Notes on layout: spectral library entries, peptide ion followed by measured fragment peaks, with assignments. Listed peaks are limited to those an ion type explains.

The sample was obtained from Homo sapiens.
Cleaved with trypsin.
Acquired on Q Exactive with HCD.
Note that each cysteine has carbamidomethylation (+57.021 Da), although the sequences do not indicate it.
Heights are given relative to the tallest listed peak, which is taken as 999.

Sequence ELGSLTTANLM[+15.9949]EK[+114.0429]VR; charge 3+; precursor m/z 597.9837
peak 102.056 270 "a1"
peak 175.119 375 "y1"
peak 215.139 999 "a2"
peak 225.124 377 "b2-18"
peak 243.134 335 "b2"
peak 274.188 155 "y2"
peak 300.156 83 "b3"
peak 369.177 183 "b4-18"
peak 510.270 91 "y7^2"
peak 516.326 144 "y3"
peak 645.371 273 "y4"
peak 728.411 170 "y5-64"
peak 792.408 239 "y5"
peak 955.533 86 "y7-64"
peak 1019.532 107 "y7"
peak 1090.569 88 "y8"
Assignment confidence: firm